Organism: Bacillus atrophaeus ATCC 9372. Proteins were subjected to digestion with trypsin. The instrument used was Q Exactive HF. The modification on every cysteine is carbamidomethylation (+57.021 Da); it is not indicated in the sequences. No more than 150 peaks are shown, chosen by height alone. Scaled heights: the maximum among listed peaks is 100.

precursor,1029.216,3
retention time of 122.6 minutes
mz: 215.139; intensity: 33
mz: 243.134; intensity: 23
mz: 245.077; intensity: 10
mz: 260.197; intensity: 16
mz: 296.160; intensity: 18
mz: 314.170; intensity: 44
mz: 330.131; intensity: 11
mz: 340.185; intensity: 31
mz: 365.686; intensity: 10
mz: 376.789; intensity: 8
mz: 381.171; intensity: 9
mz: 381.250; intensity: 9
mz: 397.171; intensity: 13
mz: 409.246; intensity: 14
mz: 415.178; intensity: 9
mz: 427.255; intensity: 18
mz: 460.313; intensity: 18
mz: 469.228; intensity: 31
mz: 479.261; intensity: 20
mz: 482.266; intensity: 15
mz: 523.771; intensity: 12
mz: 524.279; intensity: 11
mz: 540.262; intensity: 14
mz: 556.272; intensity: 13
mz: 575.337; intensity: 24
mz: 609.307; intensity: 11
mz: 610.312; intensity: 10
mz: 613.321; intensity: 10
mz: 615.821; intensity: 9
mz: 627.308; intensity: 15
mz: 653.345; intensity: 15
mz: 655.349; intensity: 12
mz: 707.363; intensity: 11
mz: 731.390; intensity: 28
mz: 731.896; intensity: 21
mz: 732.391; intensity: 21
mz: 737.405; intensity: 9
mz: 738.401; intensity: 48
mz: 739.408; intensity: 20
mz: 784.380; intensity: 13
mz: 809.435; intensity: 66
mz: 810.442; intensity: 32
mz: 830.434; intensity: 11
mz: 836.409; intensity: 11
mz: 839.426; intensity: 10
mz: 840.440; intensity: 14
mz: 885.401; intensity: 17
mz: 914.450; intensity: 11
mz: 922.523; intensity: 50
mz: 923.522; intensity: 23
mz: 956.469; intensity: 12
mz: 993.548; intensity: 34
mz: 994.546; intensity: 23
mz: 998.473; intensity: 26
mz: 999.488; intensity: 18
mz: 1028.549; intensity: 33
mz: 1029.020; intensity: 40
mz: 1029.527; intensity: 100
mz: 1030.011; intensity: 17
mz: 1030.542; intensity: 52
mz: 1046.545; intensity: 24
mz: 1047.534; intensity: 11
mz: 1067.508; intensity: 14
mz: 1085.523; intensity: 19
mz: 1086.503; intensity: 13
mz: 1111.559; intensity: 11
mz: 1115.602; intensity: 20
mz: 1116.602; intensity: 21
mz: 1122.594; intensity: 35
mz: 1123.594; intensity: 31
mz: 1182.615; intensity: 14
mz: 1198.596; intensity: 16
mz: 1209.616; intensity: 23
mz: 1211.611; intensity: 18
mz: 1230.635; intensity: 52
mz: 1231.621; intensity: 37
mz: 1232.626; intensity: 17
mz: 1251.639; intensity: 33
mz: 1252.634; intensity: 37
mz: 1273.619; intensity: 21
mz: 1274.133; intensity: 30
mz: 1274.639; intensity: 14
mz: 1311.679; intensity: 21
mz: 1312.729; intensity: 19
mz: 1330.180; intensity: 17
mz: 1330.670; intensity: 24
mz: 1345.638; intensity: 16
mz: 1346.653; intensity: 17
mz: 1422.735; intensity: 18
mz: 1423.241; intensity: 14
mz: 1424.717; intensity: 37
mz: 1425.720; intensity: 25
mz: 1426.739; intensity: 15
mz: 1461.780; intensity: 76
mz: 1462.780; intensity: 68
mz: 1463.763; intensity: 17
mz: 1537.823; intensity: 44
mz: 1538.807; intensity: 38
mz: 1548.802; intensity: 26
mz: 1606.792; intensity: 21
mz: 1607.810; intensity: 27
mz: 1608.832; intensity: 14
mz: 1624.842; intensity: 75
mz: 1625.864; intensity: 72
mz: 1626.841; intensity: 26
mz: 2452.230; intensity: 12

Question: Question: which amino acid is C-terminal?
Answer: Lysine, written K.

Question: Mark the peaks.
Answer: [(215.14, "a2"), (243.13, "b2"), (245.08, "internal-ED"), (260.20, "y2"), (296.16, "b3-H2O"), (314.17, "b3"), (340.19, "internal-PLE"), (409.25, "b4-H2O"), (427.26, "b4"), (460.31, "y4"), (469.23, "internal-PLEE"), (540.26, "internal-PLEEA"), (575.34, "y5"), (653.35, "internal-PLEEAL"), (655.35, "b11^2+"), (731.39, "y13^2+"), (731.90, "y13^2+ isotope"), (738.40, "y6"), (739.41, "y6 isotope"), (809.44, "y7"), (810.44, "y7 isotope"), (922.52, "y8"), (923.52, "y8 isotope"), (993.55, "y9"), (994.55, "y9 isotope"), (1122.59, "y10"), (1123.59, "y10 isotope"), (1251.64, "y11"), (1252.63, "y11 isotope"), (1330.18, "y23^2+"), (1330.67, "y23^2+ isotope"), (1424.72, "b12"), (1425.72, "b12 isotope"), (1461.78, "y13"), (1462.78, "y13 isotope"), (1537.82, "b13"), (1548.80, "y14"), (1607.81, "b14-NH3"), (1624.84, "b14")]

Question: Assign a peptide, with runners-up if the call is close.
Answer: EIALLENLQREDLSPLEEALAYDSLLK
Conf.: firm, 99%
Alternative assignments: none found

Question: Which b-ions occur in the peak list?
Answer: b2, b3, b4, b11, b12, b13 and b14.

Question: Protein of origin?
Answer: Site-specific DNA-binding protein (BATR1942_18560, A0ABN3ZFH8), residues 103 to 129.

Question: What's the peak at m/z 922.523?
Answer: The signal at m/z 922.523 is annotated y8: the last 8 residues (LAYDSLLK), charge 1+.